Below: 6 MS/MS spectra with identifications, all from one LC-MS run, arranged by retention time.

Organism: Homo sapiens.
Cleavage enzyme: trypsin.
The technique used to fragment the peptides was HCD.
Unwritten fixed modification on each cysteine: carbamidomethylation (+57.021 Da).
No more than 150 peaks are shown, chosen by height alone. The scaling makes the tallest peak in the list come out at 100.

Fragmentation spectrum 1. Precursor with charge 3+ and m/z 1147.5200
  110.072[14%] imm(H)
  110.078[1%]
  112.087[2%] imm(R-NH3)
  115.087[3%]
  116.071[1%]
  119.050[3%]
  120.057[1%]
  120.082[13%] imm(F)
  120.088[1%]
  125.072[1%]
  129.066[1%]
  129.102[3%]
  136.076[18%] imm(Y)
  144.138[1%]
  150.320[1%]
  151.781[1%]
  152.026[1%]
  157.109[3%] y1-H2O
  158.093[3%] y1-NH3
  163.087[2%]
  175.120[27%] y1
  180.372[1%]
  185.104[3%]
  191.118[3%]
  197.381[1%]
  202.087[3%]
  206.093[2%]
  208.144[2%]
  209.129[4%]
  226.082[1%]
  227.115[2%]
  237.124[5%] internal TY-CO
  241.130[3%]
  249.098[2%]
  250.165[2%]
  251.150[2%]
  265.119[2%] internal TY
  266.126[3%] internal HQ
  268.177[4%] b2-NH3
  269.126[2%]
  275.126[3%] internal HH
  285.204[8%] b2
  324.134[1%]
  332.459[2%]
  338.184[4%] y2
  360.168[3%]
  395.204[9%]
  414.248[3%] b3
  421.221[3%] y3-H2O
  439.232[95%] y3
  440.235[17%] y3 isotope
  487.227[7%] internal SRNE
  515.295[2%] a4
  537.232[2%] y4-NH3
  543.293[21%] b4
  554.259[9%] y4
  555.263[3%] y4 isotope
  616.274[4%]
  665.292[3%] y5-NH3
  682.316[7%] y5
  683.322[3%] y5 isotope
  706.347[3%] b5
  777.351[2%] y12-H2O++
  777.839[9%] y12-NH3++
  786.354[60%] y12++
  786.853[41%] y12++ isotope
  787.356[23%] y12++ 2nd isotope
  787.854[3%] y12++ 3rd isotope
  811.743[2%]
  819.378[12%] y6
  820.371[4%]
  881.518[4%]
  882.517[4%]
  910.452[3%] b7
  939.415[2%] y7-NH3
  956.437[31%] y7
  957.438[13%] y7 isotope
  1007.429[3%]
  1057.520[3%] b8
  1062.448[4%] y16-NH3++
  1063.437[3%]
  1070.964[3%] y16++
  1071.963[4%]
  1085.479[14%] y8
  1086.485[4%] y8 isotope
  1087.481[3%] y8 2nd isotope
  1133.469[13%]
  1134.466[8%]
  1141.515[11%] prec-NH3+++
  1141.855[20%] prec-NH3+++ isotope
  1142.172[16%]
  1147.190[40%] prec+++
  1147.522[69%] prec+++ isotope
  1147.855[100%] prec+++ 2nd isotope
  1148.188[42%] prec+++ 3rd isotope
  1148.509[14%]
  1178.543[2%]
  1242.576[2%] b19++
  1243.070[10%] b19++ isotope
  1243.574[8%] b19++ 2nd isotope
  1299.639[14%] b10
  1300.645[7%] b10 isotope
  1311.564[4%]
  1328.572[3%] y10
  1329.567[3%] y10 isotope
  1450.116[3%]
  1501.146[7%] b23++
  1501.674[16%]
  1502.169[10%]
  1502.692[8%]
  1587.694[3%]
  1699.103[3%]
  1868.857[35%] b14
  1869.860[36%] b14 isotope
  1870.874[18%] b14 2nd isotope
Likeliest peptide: KREEYFGFIEQYYDSRNEEHHQDTYR as its M+1 isotope (prob. 90%)
Modified residues: none
Chemical formula: C152H211N43O50
Monoisotopic mass: 3438.5290 Da

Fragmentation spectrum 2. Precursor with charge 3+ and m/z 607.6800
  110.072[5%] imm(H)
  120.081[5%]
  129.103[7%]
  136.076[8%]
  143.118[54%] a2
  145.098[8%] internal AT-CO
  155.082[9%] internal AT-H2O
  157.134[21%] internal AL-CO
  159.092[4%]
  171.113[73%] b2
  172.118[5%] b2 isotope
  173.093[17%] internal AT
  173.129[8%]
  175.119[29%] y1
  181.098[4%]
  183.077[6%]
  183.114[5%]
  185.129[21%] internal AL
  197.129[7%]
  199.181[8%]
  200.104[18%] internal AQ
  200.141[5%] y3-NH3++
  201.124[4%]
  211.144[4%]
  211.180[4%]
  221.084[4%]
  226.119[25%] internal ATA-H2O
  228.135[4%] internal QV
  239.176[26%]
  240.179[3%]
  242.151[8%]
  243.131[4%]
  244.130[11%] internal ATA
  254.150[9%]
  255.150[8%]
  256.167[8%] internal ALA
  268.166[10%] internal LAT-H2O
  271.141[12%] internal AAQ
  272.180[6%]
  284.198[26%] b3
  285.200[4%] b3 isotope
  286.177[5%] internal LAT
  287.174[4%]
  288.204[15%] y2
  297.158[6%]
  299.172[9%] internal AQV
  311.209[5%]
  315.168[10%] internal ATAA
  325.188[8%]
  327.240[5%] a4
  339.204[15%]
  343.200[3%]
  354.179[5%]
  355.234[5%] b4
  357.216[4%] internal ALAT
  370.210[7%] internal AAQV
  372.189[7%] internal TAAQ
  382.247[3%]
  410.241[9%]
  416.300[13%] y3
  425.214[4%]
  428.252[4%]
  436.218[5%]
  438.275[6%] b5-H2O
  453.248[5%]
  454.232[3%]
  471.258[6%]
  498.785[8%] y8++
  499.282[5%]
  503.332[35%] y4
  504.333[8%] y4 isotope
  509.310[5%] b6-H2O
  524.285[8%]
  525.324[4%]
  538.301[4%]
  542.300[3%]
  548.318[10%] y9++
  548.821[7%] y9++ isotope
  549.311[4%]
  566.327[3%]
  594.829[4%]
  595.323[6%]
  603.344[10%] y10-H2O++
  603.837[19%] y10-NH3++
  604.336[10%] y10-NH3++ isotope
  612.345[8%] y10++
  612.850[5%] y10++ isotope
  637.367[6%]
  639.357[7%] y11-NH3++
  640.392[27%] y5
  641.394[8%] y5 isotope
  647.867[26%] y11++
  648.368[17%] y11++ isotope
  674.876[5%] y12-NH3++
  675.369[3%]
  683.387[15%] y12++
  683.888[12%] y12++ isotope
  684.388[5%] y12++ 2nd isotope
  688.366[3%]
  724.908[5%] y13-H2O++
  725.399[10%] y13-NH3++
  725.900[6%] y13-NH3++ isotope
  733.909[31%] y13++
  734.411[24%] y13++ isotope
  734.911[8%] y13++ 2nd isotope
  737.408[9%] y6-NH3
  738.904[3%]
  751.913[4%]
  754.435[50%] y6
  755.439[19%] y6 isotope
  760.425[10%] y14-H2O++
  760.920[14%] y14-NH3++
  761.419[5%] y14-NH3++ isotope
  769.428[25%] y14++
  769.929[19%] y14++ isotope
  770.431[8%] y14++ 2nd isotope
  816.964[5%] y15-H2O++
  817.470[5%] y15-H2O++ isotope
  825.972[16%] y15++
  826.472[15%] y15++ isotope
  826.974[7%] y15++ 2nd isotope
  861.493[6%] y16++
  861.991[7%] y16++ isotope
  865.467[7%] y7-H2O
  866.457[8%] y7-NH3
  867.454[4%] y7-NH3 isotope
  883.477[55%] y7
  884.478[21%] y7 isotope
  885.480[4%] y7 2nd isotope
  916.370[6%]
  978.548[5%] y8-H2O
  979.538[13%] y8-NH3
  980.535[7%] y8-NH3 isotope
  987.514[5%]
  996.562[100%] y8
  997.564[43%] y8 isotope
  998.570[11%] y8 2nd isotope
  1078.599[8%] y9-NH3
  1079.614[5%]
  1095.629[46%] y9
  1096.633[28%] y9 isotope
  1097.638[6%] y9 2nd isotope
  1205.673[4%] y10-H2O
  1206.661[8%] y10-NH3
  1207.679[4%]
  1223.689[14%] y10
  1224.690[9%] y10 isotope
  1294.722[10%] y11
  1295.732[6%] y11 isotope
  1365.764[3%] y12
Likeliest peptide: VALATAAQVLENHSKLR (prob. 90%)
Modified residues: none
Chemical formula: C79H137N25O24
Monoisotopic mass: 1820.0268 Da

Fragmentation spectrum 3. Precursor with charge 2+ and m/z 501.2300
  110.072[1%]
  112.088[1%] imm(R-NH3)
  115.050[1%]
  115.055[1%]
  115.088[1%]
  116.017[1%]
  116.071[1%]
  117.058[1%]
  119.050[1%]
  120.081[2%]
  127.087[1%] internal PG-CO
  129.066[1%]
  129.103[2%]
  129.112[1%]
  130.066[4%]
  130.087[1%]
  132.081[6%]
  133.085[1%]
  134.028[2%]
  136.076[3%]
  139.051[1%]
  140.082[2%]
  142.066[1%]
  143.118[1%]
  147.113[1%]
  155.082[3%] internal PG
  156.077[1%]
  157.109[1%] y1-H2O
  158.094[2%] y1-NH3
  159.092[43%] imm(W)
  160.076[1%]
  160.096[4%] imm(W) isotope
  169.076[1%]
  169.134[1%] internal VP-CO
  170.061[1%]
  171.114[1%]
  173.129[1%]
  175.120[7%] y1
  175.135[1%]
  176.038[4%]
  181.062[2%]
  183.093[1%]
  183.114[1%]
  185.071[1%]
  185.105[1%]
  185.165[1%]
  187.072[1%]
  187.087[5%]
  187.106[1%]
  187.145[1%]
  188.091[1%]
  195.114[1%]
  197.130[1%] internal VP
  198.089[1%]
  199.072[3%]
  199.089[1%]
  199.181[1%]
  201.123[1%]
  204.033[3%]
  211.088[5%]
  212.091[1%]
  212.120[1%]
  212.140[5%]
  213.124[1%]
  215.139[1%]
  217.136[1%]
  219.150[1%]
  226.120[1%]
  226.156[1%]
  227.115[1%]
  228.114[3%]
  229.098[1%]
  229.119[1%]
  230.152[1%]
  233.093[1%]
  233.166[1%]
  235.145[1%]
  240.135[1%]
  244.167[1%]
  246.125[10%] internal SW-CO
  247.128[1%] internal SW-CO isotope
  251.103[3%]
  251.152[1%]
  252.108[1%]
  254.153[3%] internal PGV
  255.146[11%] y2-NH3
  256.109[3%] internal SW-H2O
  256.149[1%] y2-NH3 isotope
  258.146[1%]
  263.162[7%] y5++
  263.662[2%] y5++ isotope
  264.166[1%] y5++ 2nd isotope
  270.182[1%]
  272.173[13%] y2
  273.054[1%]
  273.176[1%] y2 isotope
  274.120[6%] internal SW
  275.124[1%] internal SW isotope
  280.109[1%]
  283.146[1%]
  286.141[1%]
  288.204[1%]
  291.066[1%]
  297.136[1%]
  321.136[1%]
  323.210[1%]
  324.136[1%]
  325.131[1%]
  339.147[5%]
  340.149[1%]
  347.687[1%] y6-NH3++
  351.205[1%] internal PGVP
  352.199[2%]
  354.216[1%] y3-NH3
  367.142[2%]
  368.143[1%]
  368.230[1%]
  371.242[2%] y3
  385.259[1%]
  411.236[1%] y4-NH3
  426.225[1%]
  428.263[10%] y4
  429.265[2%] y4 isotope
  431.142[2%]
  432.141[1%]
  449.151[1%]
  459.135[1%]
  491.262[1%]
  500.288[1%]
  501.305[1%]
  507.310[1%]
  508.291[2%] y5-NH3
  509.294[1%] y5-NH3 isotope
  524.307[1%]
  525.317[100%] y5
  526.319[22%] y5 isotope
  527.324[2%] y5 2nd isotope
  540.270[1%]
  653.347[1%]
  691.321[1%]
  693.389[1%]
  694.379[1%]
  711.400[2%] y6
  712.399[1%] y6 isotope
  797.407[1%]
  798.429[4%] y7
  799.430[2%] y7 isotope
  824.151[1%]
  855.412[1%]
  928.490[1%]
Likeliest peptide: (carb)-CSWPGVPR (prob. 90%)
Modified residues: carbamylation on the N-terminus
Chemical formula: C43H64N14O12S
Monoisotopic mass: 1000.4549 Da

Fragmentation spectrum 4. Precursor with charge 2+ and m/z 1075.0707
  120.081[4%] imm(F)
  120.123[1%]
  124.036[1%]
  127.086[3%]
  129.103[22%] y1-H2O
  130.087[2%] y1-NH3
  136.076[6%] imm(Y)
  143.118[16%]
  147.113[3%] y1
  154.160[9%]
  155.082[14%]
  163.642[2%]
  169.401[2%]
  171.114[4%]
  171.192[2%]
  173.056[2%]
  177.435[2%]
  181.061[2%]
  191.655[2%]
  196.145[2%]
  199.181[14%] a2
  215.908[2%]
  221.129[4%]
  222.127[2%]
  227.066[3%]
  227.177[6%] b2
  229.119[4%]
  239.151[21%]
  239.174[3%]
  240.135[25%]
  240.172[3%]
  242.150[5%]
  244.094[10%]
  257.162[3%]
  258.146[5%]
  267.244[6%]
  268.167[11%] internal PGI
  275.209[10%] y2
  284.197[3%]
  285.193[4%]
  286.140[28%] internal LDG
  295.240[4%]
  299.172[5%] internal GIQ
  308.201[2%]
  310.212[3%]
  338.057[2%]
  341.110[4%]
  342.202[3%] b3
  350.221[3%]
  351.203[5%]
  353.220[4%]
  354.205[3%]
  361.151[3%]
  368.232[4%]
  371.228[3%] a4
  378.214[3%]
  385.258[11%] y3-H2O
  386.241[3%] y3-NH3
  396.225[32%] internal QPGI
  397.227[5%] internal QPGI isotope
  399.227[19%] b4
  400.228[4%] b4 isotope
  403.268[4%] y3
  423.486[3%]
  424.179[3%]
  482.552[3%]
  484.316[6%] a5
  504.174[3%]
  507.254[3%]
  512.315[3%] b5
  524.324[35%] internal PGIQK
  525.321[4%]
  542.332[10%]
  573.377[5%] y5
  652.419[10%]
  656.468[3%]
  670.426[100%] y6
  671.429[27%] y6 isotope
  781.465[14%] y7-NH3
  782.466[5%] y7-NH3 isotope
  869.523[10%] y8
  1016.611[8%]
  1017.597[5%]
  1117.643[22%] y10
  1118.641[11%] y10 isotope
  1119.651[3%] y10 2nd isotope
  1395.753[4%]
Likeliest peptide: LLDGIQDNYTFAQPGIQKK (prob. 99%)
Modified residues: none
Chemical formula: C97H153N25O30
Monoisotopic mass: 2148.1215 Da

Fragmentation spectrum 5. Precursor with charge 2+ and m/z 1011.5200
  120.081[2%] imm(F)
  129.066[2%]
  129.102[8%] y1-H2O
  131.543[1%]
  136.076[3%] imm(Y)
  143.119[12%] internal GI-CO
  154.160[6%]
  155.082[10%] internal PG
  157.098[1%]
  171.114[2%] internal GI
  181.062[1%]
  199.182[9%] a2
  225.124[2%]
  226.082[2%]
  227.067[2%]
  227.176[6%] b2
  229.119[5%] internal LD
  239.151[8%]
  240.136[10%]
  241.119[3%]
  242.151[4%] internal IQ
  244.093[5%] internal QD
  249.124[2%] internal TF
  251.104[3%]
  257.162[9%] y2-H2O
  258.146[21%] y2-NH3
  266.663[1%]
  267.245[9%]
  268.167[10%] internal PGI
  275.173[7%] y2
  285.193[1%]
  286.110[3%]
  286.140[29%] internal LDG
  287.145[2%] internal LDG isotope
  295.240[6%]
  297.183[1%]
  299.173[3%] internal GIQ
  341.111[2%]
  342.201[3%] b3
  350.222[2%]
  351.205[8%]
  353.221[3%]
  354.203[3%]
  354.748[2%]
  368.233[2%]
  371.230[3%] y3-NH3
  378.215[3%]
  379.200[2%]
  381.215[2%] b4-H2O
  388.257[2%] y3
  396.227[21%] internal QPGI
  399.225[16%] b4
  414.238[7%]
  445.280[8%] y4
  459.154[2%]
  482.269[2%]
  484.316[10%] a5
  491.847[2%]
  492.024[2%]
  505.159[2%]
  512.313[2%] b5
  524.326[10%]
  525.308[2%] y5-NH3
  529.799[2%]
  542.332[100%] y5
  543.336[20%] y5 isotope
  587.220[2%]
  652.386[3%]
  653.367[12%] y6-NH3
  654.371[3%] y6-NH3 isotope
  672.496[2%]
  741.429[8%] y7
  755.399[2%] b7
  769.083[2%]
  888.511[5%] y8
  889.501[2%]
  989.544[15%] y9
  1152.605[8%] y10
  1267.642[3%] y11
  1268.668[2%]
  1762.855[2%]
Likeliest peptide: LLDGIQDN(deam)YTFAQPGIQK (prob. 85%) / LLDGIQDNYTFAQPGIQK as its M+1 isotope (prob. 10%)
Modified residues: deamidation on N8
Chemical formula: C91H140N22O30
Monoisotopic mass: 2021.0106 Da

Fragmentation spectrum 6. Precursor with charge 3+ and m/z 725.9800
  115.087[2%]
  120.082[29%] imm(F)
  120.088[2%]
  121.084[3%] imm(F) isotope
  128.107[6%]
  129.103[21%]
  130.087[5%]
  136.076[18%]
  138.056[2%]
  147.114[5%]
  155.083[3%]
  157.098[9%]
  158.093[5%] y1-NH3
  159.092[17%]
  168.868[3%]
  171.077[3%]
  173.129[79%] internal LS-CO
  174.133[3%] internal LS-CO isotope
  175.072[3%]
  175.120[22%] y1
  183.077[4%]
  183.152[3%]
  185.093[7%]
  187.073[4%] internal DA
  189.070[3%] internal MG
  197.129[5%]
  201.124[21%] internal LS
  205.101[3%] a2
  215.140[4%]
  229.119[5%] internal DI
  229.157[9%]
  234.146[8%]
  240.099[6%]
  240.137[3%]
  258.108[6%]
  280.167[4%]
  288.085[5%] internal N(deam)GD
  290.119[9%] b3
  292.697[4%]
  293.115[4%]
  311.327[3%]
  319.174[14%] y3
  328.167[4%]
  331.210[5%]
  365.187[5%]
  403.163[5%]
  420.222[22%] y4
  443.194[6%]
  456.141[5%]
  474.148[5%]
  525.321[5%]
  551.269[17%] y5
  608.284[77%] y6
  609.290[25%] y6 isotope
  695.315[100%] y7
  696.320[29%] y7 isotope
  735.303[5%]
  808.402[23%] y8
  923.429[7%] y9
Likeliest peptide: TMGMVDIFN(deam)GDADLSGMTGSR (prob. 85%)
Modified residues: deamidation on N9
Chemical formula: C88H142N24O34S3
Monoisotopic mass: 2174.9282 Da